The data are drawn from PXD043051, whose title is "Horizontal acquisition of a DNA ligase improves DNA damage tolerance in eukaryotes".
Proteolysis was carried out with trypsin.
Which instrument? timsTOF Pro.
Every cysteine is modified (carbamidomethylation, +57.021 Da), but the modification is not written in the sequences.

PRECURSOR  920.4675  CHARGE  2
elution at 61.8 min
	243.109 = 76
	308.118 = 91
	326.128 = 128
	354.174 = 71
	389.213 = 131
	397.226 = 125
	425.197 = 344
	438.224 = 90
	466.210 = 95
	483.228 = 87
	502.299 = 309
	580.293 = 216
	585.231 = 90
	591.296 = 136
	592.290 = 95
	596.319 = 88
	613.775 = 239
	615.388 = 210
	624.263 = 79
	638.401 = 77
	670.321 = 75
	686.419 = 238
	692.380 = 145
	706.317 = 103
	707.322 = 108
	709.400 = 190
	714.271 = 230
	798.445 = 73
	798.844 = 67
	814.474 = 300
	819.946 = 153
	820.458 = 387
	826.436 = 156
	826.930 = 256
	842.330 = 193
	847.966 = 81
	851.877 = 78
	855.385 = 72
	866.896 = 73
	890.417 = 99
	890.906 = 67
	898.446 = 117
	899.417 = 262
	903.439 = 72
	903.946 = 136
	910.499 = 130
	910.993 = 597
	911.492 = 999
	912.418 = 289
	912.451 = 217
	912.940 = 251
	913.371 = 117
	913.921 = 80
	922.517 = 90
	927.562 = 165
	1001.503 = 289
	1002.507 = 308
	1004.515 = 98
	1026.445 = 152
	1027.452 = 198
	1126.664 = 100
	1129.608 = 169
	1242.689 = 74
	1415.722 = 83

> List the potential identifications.
GMHVCEQAIQALLNQK
Probability correct: 0.99

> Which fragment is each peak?
* 389.213 = y3
* 502.299 = y4
* 615.388 = y5
* 686.419 = y6
* 814.474 = y7
* 927.562 = y8
* 1126.664 = y10
* 1415.722 = y12
* 826.436 = y14^2+
* 326.128 = b3
* 425.197 = b4
* 585.231 = b5
* 714.271 = b6
* 842.330 = b7
* 913.371 = b8
* 1026.445 = b9
* 308.118 = b3-H2O

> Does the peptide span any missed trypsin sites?
Count: 0.